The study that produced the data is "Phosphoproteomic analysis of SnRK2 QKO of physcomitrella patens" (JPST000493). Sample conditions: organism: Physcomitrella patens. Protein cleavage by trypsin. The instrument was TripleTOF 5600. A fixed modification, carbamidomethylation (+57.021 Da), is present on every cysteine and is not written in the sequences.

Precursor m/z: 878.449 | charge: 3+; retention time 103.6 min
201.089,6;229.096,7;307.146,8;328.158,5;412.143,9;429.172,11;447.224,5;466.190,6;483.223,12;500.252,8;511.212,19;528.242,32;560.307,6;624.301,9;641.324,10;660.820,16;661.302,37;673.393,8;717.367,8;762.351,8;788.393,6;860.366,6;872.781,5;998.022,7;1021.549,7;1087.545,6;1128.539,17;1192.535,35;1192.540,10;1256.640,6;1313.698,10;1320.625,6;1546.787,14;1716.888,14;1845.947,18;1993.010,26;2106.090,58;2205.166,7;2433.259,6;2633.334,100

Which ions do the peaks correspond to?
307.146 y2
661.302 y6
762.351 y7
1192.535 y11
1320.625 y12
660.820 y12(2+)
717.367 y13(2+)
1546.787 y14
1716.888 y16
1845.947 y17
1993.010 y18
2106.090 y19
2205.166 y20
2433.259 y22
201.089 b2
429.172 b4
528.242 b5
641.324 b6
788.393 b7
1087.545 b10
1313.698 b12
1128.539 y11-CH4SO
1256.640 y12-CH4SO
412.143 b4-NH3
511.212 b5-NH3
624.301 b6-NH3
872.781 precursor-NH3(3+)
2633.334 precursor
447.224 internal LFEG

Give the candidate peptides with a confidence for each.
AENNVLFEGILLKPSM(+15.99)VTPGAECK
Estimated confidence: 0.98

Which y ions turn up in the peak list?
y2, y6, y7, y11, y12, y13, y14, y16, y17, y18, y19, y20 and y22.

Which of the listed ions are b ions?
b2, b4, b5, b6, b7, b10 and b12.